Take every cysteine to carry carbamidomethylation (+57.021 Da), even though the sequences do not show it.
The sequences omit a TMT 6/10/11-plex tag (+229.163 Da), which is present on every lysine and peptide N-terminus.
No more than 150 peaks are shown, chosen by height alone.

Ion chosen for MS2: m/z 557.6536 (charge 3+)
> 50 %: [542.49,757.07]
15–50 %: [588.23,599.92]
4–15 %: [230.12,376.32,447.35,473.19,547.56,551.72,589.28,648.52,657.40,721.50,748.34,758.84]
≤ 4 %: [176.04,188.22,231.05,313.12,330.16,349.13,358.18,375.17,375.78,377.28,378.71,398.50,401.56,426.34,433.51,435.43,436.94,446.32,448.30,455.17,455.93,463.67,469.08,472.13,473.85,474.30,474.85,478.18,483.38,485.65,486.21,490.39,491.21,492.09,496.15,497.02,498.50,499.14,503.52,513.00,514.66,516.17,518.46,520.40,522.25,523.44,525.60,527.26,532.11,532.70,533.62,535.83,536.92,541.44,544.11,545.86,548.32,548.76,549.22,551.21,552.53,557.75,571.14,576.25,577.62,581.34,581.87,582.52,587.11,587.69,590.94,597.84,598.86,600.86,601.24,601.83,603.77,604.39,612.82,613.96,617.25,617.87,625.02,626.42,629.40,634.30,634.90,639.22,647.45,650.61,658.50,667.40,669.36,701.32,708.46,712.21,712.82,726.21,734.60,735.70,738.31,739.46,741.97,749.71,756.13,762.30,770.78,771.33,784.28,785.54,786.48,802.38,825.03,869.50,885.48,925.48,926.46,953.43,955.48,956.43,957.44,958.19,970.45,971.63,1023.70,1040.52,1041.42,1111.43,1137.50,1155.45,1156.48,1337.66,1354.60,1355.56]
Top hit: SRPDAVDLDPK, 0.35
Precursor neutral mass: 1669.939 Da
Matched peaks: y1 at 376.32; y3 at 588.23; b8++ at 542.49; b10++ at 648.52; a4 at 657.40; y2 or b2 at 473.19; y9++ or b9++ at 599.92; y1 isotope at 377.28; y3 isotope at 589.28

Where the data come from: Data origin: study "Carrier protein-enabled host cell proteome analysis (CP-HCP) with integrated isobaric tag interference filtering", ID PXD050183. The sample was sourced from Escherichia coli. The sample: strain: DH5-alpha; material: cell lysate digest; medium: LB broth. For digestion, trypsin was used. Spectra were recorded on Orbitrap Fusion using CID fragmentation. Fragments were measured at unit resolution, so match them within 0.5 m/z.